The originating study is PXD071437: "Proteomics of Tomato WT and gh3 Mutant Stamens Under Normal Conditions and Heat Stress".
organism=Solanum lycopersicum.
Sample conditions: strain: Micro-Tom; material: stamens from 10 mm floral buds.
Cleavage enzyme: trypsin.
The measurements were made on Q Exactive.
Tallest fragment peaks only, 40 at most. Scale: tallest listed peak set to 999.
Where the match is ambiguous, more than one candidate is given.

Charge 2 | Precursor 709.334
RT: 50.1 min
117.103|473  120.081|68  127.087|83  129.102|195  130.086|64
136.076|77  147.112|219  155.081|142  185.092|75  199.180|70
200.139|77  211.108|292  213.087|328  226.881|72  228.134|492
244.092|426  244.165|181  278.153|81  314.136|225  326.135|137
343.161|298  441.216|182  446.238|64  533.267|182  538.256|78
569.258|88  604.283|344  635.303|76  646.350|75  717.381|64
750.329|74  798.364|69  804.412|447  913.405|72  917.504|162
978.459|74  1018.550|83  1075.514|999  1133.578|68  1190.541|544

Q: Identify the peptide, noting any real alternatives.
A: VQDPSSTVYYMK (confident, 99%)

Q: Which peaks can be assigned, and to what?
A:
ion	m/z
y9	1075.514
y10	1190.541
b2	228.134
internal QD	244.092
y4	604.283
internal DP	213.087
b3	343.161
b2-NH3	211.108
y1	147.112
y1-H2O	129.102
y3	441.216
b3-NH3	326.135
y2	278.153
y9^2+	538.256
a2	200.139
Y immonium	136.076
internal PSSTVY	635.303
internal PS	185.092
y8	978.459
y1-NH3	130.086

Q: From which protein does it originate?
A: Ubiquitin carboxyl-terminal hydrolase (LOC101249374, A0A3Q7HQP8), residues 81 to 92.

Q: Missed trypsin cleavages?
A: No missed sites.

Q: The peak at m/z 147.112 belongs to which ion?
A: What appears at m/z 147.112 is y1, namely the last residue (K), charge 1+.

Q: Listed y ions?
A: y1, y2, y3, y4, y8, y9 and y10.